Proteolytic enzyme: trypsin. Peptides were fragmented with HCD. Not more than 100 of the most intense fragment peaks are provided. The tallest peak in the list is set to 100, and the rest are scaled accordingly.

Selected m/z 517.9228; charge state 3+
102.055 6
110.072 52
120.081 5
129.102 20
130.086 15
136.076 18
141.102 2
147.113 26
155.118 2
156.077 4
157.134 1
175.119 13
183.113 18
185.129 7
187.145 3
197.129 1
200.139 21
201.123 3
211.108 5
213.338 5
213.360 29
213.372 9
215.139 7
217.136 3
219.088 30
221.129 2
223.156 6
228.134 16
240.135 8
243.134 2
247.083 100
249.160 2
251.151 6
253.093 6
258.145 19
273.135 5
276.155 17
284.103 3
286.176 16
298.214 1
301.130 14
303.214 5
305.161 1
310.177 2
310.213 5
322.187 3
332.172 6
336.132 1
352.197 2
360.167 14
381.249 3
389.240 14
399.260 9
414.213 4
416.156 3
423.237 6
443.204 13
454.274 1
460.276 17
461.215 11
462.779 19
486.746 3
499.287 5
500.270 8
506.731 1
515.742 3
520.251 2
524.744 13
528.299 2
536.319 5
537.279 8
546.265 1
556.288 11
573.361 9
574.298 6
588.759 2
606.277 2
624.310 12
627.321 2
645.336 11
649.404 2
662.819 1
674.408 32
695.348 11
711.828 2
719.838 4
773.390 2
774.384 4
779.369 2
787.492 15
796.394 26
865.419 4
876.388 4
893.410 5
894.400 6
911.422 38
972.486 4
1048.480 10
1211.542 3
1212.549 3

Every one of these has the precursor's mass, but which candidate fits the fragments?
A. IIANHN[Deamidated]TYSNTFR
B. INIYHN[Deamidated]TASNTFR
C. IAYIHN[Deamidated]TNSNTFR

B = INIYHN[Deamidated]TASNTFR. Matched fragment ions of the b and y series: 7 for A, 15 for B and 7 for C.

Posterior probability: 99%
Ion assignments: y1 = 175.119, y2 = 322.187, y3 = 423.237, y4 = 537.279, y5 = 624.310, y6 = 695.348, y7 = 796.394, y8 = 911.422, y9 = 1048.480, y9 2+ = 524.744, y10 = 1211.542, y10 2+ = 606.277, y11 2+ = 662.819, y12 2+ = 719.838, b2 = 228.134, y2-NH3 = 305.161, y4-NH3 = 520.251, y7-NH3 = 779.369, y8-H2O = 893.410, y8-NH3 = 894.400, y9-H2O 2+ = 515.742, b2-NH3 = 211.108, a2 = 200.139, int(IYH) = 414.213, int(YHN[Deamidated]) = 416.156, Imm-H = 110.072, Imm-F = 120.081, Imm-Y = 136.076, y10 isotope = 1212.549